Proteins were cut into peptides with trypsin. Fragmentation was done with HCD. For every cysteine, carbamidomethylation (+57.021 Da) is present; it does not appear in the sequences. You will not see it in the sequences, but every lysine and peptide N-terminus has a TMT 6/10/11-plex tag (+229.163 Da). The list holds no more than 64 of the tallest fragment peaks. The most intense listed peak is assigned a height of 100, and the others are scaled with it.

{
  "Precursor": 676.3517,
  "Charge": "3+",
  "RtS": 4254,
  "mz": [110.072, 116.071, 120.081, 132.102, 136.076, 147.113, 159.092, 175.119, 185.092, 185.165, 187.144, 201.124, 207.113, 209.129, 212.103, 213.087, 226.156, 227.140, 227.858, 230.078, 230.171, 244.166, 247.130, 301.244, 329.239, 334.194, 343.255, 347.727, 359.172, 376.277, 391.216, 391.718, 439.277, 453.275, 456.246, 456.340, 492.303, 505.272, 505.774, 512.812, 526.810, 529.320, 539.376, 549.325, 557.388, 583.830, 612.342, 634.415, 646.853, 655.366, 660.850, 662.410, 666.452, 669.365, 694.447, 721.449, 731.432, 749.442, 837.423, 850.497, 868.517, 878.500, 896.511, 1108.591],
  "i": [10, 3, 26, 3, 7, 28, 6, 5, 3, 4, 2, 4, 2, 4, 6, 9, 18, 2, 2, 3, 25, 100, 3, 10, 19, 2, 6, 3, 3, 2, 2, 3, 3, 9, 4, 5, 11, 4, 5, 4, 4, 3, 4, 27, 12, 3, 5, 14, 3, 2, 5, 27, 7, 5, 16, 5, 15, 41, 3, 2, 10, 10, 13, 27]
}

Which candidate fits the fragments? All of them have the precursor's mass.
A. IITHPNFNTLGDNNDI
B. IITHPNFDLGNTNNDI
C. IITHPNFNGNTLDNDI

Answer C: IITHPNFNGNTLDNDI. How many b and y ions does each candidate match? 10 for A, 10 for B and 12 for C.

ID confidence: confident, 99%
Annotated peaks: 110.072 (immonium H); 120.081 (immonium F); 132.102 (y1); 230.171 (intact tag); 247.130 (y2); 343.255 (b1); 347.727 (b4++); 453.275 (b6++); 456.340 (b2); 526.810 (b7++); 539.376 (b3-H2O); 557.388 (b3); 583.830 (b8++); 612.342 (b9++); 660.850 (b10-NH3++); 666.452 (a4); 669.365 (b10++); 694.447 (b4)